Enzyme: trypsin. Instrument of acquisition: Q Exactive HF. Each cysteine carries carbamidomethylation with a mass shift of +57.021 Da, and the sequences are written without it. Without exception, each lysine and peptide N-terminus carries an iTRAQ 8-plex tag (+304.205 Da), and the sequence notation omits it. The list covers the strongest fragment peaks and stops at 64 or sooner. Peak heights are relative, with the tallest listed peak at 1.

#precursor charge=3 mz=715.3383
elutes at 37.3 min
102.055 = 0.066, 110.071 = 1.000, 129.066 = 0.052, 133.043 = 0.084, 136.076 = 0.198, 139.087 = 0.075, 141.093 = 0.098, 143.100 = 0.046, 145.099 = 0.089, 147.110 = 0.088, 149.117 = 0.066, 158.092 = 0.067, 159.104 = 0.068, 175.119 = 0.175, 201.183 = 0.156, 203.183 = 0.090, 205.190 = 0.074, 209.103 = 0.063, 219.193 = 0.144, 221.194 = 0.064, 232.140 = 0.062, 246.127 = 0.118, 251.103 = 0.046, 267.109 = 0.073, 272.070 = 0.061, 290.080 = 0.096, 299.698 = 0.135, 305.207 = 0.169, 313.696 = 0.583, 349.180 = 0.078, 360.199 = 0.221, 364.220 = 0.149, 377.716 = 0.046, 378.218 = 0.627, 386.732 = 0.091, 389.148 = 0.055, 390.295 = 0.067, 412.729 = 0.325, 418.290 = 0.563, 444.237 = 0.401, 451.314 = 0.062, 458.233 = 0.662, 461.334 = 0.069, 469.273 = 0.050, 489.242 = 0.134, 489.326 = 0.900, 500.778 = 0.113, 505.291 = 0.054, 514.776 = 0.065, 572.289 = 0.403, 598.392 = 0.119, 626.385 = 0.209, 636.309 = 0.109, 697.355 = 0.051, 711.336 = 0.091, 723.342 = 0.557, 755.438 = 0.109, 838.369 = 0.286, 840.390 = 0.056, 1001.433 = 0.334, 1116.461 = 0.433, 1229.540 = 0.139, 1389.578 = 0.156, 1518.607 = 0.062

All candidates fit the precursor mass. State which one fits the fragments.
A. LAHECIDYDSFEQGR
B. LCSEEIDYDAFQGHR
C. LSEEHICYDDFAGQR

A, that is, LAHECIDYDSFEQGR. Ion matches (b and y): 22 for A, 2 for B and 3 for C.

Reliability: 0.99
Labelled peaks:
E immonium	102.055
H immonium	110.071
C(cam) immonium	133.043
Y immonium	136.076
y1-17	158.092
y1	175.119
int AH	209.103
y2	232.140
int HE	267.109
int EC-18	272.070
int EC	290.080
b3(2+)	313.696
y3	360.199
b4(2+)	378.218
int CID	389.148
a1	390.295
b1	418.290
b5(2+)	458.233
a2	461.334
y4	489.242
b2	489.326
b6(2+)	514.776
b7(2+)	572.289
a3	598.392
b3	626.385
y5	636.309
b9(2+)	711.336
y6	723.342
b4	755.438
y7	838.369
y8	1001.433
y9	1116.461
y10	1229.540
y11	1389.578
y12	1518.607